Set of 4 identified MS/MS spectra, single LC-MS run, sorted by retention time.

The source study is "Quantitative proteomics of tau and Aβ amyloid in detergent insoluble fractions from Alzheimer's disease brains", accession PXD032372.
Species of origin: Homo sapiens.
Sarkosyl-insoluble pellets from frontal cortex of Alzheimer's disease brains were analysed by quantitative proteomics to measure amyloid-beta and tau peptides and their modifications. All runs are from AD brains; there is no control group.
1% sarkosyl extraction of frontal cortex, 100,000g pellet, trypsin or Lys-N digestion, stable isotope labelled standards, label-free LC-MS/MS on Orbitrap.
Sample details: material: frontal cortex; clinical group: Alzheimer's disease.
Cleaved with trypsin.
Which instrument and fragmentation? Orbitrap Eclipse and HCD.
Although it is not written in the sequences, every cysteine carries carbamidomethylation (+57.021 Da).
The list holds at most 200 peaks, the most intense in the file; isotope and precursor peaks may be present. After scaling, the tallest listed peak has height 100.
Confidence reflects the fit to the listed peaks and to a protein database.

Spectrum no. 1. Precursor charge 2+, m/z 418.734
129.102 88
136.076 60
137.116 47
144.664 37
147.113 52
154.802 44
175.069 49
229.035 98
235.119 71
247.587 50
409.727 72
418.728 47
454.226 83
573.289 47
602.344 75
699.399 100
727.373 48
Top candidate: HPGVAEVK
Certainty: 90%
Intensity explained: 55%
Backbone bonds with an ion: 3 of 7
Species: Homo sapiens
Peak labels: 129.10: y1-H2O, 147.11: y1, 235.12: b2, 409.73: precursor-H2O^2+, 454.23: int(PGVAE), 573.29: b6-H2O, 602.34: y6, 699.40: y7

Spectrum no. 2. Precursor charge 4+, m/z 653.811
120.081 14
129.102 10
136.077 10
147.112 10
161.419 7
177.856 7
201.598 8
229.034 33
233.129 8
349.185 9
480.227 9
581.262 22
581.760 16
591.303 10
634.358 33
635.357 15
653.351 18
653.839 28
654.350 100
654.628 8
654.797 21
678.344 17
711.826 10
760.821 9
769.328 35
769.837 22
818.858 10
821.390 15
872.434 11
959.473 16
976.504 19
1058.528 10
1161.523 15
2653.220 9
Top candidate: KGYTLAPSGTVDNFSDSGHSEISSR
Certainty: 90%
Intensity explained: 47%
Backbone bonds with an ion: 10 of 24
Species: Homo sapiens
Peak labels: 120.08: F immonium, 136.08: Y immonium, 349.19: b3, 480.23: y9^2+, 581.26: y11^2+, 581.76: y11^2+ isotope, 591.30: y5, 634.36: b6, 635.36: b6 isotope, 678.34: y6, 711.83: y13^2+, 760.82: y14-NH3^2+, 769.33: y14^2+, 818.86: y15^2+, 872.43: y8, 959.47: y9, 976.50: b10, 1161.52: y11

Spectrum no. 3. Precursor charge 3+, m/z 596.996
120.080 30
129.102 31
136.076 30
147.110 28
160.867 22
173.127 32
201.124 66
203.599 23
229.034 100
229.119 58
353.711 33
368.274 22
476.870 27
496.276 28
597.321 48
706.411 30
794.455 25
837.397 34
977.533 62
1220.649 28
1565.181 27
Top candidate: VEVLQKDPSSPLYSVK
Certainty: 90%
Intensity explained: 50%
Backbone bonds with an ion: 6 of 15
Species: Homo sapiens
Peak labels: 129.10: y1-H2O, 136.08: Y immonium, 147.11: y1, 201.12: a2, 229.12: b2, 353.71: y6^2+, 496.28: y4, 706.41: y6, 977.53: y9, 1220.65: y11

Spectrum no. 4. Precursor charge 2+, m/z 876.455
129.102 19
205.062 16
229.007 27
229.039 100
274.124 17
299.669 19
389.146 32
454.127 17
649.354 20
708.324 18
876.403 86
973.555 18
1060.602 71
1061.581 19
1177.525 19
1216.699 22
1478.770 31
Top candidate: LCDFGVSTQLVNSIAK
Certainty: 90%
Intensity explained: 38%
Backbone bonds with an ion: 5 of 15
Species: Homo sapiens
Peak labels: 129.10: y1-H2O, 274.12: b2, 389.15: b3, 973.56: y9, 1060.60: y10, 1216.70: y12, 1478.77: y14